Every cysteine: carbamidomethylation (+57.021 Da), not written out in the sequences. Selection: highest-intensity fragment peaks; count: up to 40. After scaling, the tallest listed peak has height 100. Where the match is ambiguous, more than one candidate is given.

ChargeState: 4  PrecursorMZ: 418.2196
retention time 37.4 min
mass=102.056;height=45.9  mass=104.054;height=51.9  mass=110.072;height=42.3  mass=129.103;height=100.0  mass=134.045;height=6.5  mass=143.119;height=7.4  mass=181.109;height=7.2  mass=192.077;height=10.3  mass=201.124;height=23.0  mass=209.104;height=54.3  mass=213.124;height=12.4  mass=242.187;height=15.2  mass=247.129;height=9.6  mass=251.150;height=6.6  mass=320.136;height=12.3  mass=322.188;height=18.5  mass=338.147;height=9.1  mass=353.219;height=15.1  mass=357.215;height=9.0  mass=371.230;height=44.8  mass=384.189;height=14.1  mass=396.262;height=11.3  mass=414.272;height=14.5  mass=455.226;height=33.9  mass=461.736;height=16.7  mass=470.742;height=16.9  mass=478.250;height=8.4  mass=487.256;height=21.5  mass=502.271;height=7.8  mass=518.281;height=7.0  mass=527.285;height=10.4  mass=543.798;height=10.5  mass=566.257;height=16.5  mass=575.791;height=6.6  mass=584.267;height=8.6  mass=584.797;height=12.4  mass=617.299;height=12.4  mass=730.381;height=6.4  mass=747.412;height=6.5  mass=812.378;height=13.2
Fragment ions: 134.045 -> y1 +D, 247.129 -> y2 +I, 384.189 -> y3 +H, 455.226 -> y4 +A, 584.267 -> y5 +E, 812.378 -> y7 +DL, 470.742 -> y8^2 +K, 527.285 -> y9^2 +L, 584.797 -> y10^2 +D, 242.187 -> b2 +KL, 371.230 -> b3 +E, 502.271 -> b4 +M, 617.299 -> b5 +D, 730.381 -> b6 +L, 487.256 -> b8^2 +KD, 543.798 -> b9^2 +L, 566.257 -> y5-H2O, 461.736 -> y8-H2O^2, 518.281 -> y9-H2O^2, 575.791 -> y10-H2O^2, 353.219 -> b3-H2O, 478.250 -> b8-H2O^2, 181.109 -> int AH-CO, 209.104 -> int AH, 251.150 -> int HI, 320.136 -> int EAH-H2O, 322.188 -> int AHI, 338.147 -> int EAH, 357.215 -> int DLK, 102.056 -> immonium E, 104.054 -> immonium M, 110.072 -> immonium H
First choice: KLEMDLKDLEAHID (prob. 99%)
Modified residues: none
Molecular formula: C72H120N18O25S
Bonds covered: 12 of 13
Protein's organism: Homo sapiens

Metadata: Species sampled: Homo sapiens. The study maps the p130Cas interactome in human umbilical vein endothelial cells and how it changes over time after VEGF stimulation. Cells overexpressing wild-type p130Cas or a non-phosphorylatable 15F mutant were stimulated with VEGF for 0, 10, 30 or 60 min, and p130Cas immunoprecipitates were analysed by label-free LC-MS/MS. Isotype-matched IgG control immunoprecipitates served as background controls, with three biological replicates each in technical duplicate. The sample: strain: HUVEC; material: endothelial cell lysate immunoprecipitate; treatment: VEGF; time: 30 min; extract: control IP (mouse IgG); method: nanoLC-MS/MS Q Exactive, label-free DDA. MS2 fragmentation method: HCD.